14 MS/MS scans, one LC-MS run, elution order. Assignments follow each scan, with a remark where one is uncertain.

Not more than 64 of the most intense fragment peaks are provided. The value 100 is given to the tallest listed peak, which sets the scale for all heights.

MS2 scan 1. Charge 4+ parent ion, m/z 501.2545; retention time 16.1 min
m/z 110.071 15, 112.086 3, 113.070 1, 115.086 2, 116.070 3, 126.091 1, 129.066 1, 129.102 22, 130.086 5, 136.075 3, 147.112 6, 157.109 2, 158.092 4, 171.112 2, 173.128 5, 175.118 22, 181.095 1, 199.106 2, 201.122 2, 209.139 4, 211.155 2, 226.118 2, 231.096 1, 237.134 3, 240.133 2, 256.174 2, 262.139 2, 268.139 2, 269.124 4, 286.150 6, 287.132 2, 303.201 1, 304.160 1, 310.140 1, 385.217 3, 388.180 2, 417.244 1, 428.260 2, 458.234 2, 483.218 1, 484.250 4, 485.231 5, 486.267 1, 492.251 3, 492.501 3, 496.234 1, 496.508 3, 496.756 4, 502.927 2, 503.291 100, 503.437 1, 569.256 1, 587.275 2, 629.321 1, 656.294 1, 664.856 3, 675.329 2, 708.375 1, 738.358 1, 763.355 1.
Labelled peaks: -
Possible sequences: unidentified

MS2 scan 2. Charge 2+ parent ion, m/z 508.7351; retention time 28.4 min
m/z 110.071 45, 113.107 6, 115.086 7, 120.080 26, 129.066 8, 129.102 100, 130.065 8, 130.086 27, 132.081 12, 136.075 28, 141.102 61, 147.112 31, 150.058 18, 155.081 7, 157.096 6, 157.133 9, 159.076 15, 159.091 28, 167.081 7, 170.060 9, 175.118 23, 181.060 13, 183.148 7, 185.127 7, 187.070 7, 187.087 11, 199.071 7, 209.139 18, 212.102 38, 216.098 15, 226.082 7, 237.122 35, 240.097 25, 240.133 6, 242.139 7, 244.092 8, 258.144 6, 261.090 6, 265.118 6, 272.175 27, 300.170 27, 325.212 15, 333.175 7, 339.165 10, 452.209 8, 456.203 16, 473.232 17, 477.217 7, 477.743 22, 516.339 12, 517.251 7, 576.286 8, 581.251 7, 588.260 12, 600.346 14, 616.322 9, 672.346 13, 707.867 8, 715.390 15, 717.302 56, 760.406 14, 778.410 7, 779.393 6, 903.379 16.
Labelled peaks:
129.102 → y1-18
130.086 → y1-17
147.112 → y1
159.091 → imm W
237.122 → y5^2+
258.144 → y2-18
272.175 → a2
300.170 → b2
333.175 → y3
456.203 → y5-17
473.232 → y5
588.260 → y6
717.302 → y7
903.379 → y8
Possible sequences:
  LWEDS[Dehydrated]AGEK (more likely than not, 65%)
  LWEDSAGE[Dehydrated]K (less likely, 20%)
  anything else (less likely, 15%)
Same sequence; the site is what is uncertain.

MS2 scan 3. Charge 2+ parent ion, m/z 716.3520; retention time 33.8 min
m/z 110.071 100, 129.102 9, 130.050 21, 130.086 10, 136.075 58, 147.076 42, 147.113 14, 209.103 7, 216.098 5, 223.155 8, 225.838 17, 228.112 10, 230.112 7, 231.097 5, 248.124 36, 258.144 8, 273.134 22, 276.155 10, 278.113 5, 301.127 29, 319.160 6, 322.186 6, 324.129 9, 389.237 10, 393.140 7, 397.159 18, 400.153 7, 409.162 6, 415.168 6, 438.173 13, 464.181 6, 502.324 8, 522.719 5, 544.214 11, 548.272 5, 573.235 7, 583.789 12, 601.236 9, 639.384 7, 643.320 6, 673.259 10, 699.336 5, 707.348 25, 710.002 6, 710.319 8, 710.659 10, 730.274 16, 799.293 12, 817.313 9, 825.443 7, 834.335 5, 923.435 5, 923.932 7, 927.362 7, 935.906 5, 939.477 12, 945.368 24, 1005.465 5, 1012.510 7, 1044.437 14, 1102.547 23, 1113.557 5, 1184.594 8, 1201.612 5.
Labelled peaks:
130.050 → y1-17
147.076 → y1
230.112 → y2-18
231.097 → y2-17
248.124 → y2
319.160 → y3
707.348 → precursor-18^2+
1012.510 → b10
1113.557 → b11
1184.594 → b12
Possible sequences:
  TPVANQSSNLTATQ (more likely than not, 75%)
  anything else (less likely, 25%)

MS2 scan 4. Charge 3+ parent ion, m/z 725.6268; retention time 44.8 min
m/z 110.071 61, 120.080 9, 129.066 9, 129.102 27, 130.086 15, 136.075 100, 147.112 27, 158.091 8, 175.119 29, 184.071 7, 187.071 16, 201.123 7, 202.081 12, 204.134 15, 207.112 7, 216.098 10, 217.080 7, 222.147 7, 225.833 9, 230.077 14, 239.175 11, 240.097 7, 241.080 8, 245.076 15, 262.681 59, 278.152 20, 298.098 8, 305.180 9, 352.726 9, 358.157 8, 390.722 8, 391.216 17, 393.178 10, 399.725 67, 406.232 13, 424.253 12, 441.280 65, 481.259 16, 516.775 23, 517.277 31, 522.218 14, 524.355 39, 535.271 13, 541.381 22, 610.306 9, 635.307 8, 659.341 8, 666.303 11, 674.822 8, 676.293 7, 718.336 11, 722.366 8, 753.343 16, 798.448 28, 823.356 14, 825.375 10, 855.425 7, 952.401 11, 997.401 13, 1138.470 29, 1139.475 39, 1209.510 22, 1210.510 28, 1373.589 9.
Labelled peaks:
129.102 → y1-18
130.086 → y1-17
147.112 → y1
204.134 → y2
216.098 → b3
305.180 → y3
406.232 → y4
535.271 → y5
666.303 → y6
676.293 → b7
753.343 → y7
997.401 → y9
Possible sequences:
  GGTMTDLDEQEDESMETTGK picked at isotope +1 (highly likely, 90%)

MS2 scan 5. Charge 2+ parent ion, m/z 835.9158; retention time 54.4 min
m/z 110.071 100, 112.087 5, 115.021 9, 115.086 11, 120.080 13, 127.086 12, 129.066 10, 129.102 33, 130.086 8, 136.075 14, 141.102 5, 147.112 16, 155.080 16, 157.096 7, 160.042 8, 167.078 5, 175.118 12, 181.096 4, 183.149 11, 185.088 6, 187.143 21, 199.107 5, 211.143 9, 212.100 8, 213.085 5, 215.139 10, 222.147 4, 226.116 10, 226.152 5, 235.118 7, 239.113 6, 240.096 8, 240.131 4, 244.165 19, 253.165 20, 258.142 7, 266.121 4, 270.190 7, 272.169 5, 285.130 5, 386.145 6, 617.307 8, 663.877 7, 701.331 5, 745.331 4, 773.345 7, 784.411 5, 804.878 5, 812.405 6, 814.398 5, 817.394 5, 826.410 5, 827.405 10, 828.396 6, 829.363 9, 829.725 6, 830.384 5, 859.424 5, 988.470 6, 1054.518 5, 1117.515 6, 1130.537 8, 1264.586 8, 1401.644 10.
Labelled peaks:
110.071 → imm H
112.087 → imm R-17
120.080 → imm F
175.118 → y1
253.165 → b2-17
270.190 → b2
386.145 → y3-17
617.307 → y5
701.331 → y11^2+
784.411 → a6
812.405 → b6
827.405 → precursor-17^2+
859.424 → y7
988.470 → y8
1054.518 → b8
1117.515 → y9
1264.586 → y10
1401.644 → y11
Possible sequences:
  LRHFEELETIMD[Dehydrated]R (about even, 60%)
  LRHFEELET[Dehydrated]IMDR (less likely, 20%)
  anything else (less likely, 20%)
Same sequence; the site is what is uncertain.

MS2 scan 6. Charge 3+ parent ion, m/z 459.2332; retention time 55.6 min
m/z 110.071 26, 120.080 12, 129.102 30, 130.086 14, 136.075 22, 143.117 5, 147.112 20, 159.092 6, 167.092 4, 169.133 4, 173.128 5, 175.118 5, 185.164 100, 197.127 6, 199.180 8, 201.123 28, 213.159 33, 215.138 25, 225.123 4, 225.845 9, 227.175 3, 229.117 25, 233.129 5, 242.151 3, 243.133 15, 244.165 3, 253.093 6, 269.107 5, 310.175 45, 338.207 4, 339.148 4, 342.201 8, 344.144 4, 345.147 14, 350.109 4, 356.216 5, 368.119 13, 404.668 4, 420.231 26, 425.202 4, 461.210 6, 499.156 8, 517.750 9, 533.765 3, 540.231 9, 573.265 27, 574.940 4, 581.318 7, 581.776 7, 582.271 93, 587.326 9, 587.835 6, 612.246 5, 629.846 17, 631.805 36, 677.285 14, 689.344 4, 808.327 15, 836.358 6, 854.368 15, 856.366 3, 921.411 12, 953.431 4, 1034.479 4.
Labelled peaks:
110.071 → imm H
129.102 → y1-18
130.086 → y1-17
136.075 → imm Y
147.112 → y1
185.164 → a2
199.180 → int LL-28
201.123 → int VE-28
213.159 → b2
215.138 → int EL-28
225.123 → int EL-18
227.175 → int LL
229.117 → int VE
243.133 → int EL
253.093 → int HN[Deamidated]
269.107 → int MH
310.175 → y2
338.207 → int ELL-18
339.148 → y5^2+
342.201 → b3
356.216 → int ELL
368.119 → int HN[Deamidated]D
404.668 → y6^2+
425.202 → y3
461.210 → y7^2+
499.156 → int MHN[Deamidated]D
517.750 → y8^2+
533.765 → b9^2+
540.231 → y4
573.265 → y9-18^2+
582.271 → y9^2+
631.805 → y10^2+
677.285 → y5
808.327 → y6
921.411 → y7
Possible sequences:
  LVELLMHN[Deamidated]DYK (almost certain, 99%)

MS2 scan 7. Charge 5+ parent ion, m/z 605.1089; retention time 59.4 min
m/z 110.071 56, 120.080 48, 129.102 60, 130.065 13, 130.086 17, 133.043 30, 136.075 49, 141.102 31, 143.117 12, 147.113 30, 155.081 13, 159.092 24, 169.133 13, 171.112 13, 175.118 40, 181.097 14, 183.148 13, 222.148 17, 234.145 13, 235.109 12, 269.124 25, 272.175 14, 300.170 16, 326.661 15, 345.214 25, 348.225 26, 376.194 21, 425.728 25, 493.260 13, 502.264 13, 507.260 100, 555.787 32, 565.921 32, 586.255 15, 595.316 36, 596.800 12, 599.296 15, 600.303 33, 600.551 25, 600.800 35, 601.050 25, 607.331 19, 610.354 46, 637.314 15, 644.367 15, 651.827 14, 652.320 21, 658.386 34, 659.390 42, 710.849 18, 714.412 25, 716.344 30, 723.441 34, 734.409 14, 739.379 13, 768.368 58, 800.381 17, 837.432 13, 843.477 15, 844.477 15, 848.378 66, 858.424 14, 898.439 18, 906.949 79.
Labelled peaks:
110.071 → imm H
129.102 → y1-18
130.086 → y1-17
136.075 → imm Y
147.113 → y1
159.092 → imm W
269.124 → int PGN
326.661 → b6^2+
376.194 → b7^2+
425.728 → b8^2+
507.260 → b9^2+
555.787 → b10^2+
651.827 → y10^2+
652.320 → b6
716.344 → y11^2+
739.379 → b14^2+
858.424 → y14^2+
898.439 → y15-17^2+
906.949 → y15^2+
Possible sequences:
  KNNASHVVYPVPGNLEEEEWVRPVMK (highly likely, 90%)

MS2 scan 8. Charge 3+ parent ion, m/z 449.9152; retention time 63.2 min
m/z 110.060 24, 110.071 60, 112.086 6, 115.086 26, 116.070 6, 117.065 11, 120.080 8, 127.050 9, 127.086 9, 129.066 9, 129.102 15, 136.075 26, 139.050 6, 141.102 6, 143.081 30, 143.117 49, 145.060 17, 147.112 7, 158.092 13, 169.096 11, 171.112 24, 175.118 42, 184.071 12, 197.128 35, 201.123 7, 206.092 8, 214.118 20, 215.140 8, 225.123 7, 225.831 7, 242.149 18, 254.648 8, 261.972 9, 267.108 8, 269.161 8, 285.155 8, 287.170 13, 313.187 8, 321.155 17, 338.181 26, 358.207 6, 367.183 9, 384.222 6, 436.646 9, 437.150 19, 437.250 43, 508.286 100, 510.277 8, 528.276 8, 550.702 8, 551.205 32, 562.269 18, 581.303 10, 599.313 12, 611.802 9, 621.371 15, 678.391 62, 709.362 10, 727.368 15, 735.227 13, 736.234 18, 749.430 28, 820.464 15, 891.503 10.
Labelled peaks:
112.086 → imm R-17
115.086 → int AA-28
117.065 → a2
127.050 → b2-18
129.066 → int AG
136.075 → imm Y
143.081 → int AA
143.117 → int GI-28
145.060 → b2
158.092 → y1-17
171.112 → int GI
175.118 → y1
184.071 → b3-18
214.118 → int AAA
242.149 → int GIA
254.648 → y4^2+
285.155 → int AAAA
313.187 → int GIAA
321.155 → y2-17
338.181 → y2
437.250 → y3
508.286 → y4
528.276 → b7
581.303 → b8-18
599.313 → b8
621.371 → y5
678.391 → y6
709.362 → b10-18
727.368 → b10
749.430 → y7
820.464 → y8
891.503 → y9
Possible sequences:
  GSGIAAAAAGLAVYR (almost certain, 99%)

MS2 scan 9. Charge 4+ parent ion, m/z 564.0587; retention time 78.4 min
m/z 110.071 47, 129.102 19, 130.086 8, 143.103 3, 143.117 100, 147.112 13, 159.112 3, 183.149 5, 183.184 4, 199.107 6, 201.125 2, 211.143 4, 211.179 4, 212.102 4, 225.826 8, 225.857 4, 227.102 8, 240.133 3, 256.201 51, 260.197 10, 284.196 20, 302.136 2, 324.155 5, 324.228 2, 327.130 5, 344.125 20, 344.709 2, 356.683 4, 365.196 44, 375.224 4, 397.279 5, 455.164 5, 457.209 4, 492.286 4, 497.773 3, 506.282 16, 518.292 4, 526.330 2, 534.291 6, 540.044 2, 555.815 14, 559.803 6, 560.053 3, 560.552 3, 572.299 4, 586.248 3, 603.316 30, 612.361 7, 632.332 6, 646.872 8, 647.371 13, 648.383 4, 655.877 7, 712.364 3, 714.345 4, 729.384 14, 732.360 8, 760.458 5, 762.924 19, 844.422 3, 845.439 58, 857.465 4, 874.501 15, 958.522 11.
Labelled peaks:
110.071 → imm H
129.102 → y1-18
130.086 → y1-17
147.112 → y1
302.136 → int SVD
324.155 → b3
324.228 → int PII
327.130 → int DPN
356.683 → y6-17^2+
365.196 → y6^2+
497.773 → b9-17^2+
506.282 → b9^2+
518.292 → y4
534.291 → b5
555.815 → b10^2+
559.803 → precursor-17^4+
560.053 → precursor-17^4+ M+1
572.299 → y10^2+
612.361 → b11^2+
632.332 → y5
646.872 → b12-18^2+
647.371 → b6
655.877 → b12^2+
712.364 → y6-17
729.384 → y6
760.458 → b7
762.924 → b14^2+
844.422 → y7
857.465 → b8-17
874.501 → b8
Possible sequences:
  PPEPIIINHVISVDPNDQKK (almost certain, 99%)

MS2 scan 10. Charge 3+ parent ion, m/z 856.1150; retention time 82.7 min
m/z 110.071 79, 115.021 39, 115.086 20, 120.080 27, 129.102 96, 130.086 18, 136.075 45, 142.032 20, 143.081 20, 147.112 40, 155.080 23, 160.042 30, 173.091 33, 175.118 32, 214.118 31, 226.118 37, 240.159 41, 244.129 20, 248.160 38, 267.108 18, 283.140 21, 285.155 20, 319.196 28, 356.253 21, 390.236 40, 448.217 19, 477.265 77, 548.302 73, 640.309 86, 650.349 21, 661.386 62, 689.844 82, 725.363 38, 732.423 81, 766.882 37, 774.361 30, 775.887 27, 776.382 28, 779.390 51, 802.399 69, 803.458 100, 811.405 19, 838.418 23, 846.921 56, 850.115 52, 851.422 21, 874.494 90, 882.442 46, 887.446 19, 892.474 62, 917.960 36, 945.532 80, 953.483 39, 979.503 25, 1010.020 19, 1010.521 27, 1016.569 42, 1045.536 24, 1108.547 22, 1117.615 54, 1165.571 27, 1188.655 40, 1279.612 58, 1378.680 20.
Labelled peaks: -
Possible sequences: no reliable match

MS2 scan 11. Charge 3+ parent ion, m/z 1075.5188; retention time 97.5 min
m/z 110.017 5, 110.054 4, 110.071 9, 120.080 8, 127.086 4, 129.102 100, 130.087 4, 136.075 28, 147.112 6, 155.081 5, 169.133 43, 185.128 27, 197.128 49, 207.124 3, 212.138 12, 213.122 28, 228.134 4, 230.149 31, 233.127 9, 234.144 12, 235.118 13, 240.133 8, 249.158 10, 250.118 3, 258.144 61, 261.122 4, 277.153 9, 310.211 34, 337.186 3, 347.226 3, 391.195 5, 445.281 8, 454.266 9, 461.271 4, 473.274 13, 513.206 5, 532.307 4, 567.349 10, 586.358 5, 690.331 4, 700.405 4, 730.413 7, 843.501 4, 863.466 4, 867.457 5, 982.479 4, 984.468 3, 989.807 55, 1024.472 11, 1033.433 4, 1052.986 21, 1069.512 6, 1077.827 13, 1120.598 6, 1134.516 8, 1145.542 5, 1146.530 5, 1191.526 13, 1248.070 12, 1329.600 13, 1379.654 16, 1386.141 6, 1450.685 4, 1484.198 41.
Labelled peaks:
110.071 → imm H
120.080 → imm F
127.086 → int GP-28
129.102 → a1
130.087 → y1-17
136.075 → imm Y
147.112 → y1
155.081 → int GP
169.133 → int PV-28
197.128 → int PV
207.124 → int PH-28
228.134 → int LN
230.149 → a2
233.127 → int PY-28
234.144 → y2
235.118 → int PH
240.133 → b2-18
249.158 → int LY-28
258.144 → b2
261.122 → int PY
277.153 → int LY
310.211 → int PVL
337.186 → b3-18
347.226 → y3
391.195 → int YLN
454.266 → b4
461.271 → y4
473.274 → int PVLY
513.206 → int PHYD
532.307 → y5
567.349 → b5
586.358 → int PVLYL
690.331 → y12^2+
700.405 → int PVLYLN
730.413 → b6
843.501 → b7
867.457 → y8
982.479 → y9
989.807 → y26^3+
1024.472 → y18^2+
1052.986 → y19^2+
1069.512 → precursor-18^3+
1120.598 → b9
1134.516 → y20^2+
1145.542 → y10
1191.526 → y21^2+
1248.070 → y22^2+
1329.600 → y23^2+
1379.654 → y12
1386.141 → y24^2+
1450.685 → y13
1484.198 → y26^2+
Possible sequences:
  [Carbamidomethyl]-VTPVLYLNYGPYSSYAPHYDSTFANISK (more likely than not, 65%)
  anything else (less likely, 35%)

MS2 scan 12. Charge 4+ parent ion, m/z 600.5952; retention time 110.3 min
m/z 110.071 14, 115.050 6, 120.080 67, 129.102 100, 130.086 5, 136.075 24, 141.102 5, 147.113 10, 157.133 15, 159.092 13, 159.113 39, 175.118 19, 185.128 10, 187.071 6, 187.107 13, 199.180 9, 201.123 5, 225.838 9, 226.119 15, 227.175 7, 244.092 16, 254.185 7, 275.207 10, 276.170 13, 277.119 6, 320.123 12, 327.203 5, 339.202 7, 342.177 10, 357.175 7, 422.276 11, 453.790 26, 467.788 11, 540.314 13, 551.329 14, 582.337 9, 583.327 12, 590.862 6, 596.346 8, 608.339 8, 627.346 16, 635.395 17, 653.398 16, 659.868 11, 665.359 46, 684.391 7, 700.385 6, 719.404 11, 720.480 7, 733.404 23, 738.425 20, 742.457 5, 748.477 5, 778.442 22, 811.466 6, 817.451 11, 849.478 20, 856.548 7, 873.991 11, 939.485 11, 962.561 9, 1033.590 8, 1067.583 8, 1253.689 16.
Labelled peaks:
115.050 → int GG
120.080 → imm F
129.102 → y1-18
130.086 → y1-17
147.113 → y1
157.133 → int IA-28
159.113 → a2
185.128 → int IA
187.071 → int GE
187.107 → b2
199.180 → int IL-28
226.119 → int PQ
227.175 → int IL
244.092 → int GGE
275.207 → y2
276.170 → int FK
277.119 → int EF
320.123 → int FGD
327.203 → b6^2+
339.202 → int PQI
357.175 → int GDIA
422.276 → y3
467.788 → b9^2+
540.314 → b5
596.346 → precursor-17^4+
608.339 → y5
627.346 → b12^2+
653.398 → b6
659.868 → y13^2+
665.359 → y6
719.404 → b14^2+
733.404 → y14^2+
738.425 → y21^3+
748.477 → b7-18
778.442 → y7
811.466 → b16^2+
817.451 → y16^2+
849.478 → y8
873.991 → y17^2+
962.561 → y9
1033.590 → y10
1253.689 → b12
Possible sequences:
  SVKPQILS[Dehydrated]VFGDIALAIGGEFKK (highly likely, 85%)
  anything else (less likely, 15%)

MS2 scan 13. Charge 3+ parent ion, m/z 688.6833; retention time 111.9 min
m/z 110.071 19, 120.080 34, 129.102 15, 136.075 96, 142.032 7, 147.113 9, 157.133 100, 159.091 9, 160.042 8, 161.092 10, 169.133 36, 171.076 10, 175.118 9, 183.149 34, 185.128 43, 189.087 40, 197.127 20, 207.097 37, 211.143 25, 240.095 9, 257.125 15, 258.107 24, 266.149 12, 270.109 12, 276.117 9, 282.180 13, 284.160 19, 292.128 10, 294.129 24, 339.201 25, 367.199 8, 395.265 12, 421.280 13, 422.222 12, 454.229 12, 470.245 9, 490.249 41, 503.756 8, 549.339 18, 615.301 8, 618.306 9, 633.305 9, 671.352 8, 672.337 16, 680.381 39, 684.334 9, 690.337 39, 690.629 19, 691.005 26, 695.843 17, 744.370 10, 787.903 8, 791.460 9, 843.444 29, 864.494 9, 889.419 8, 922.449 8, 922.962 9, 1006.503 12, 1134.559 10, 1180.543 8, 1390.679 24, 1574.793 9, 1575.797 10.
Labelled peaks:
136.075 → imm Y
157.133 → a2
185.128 → b2
189.087 → y2-18
207.097 → y2
266.149 → int PVS-18
276.117 → y3-18
282.180 → b3
284.160 → int PVS
294.129 → y3
339.201 → int PIQ
395.265 → b4
421.280 → int IPLP
470.245 → int PIQM
490.249 → y5
549.339 → int PLPIQ
618.306 → y6
633.305 → int PIQMY
680.381 → int PLPIQM
864.494 → b8
1574.793 → b13
1575.797 → b13 M+1
Possible sequences:
  AIPLPIQMYYQQQPVSTS (highly likely, 90%)

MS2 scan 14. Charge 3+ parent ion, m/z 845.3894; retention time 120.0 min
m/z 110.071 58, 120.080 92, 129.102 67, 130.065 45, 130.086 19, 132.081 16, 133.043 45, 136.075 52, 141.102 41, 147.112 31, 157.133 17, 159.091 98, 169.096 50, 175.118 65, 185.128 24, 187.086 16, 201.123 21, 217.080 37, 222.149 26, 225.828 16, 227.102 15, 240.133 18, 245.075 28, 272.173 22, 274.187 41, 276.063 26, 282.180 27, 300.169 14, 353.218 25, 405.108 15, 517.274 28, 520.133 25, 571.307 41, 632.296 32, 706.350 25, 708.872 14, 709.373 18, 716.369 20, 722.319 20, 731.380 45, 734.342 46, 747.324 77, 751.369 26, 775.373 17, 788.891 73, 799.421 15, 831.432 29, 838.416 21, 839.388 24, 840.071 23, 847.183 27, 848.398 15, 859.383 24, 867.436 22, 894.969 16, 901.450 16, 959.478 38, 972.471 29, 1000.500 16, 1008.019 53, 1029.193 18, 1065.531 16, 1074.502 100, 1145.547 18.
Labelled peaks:
110.071 → imm H
133.043 → imm C(cam)
136.075 → imm Y
175.118 → y1
217.080 → a2
245.075 → b2
282.180 → int PAL
353.218 → int PALA
405.108 → b3
520.133 → b4
722.319 → y6
775.373 → y13^2+
839.388 → precursor-18^3+
859.383 → y7
867.436 → y15^2+
959.478 → y17^2+
972.471 → y8
1008.019 → y18^2+
1065.531 → y19^2+
1145.547 → y20^2+
Possible sequences:
  N[Deamidated]EC[Carbamidomethyl]DPALALLSDYVLHNSNTMR (highly likely, 90%)

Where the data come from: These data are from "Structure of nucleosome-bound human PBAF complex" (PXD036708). Organism: Homo sapiens. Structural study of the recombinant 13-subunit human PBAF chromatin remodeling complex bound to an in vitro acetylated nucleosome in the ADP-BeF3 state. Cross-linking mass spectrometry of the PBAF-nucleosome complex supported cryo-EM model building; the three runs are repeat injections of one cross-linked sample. Recorded for this sample: strain: Expi293F; material: purified recombinant PBAF complex bound to acetylated nucleosome; treatment: DSS cross-linking with ADP-BeF3. Peptides were produced with trypsin as the protease. The peptide ions were fragmented by HCD; the mass spectrometer was Q Exactive.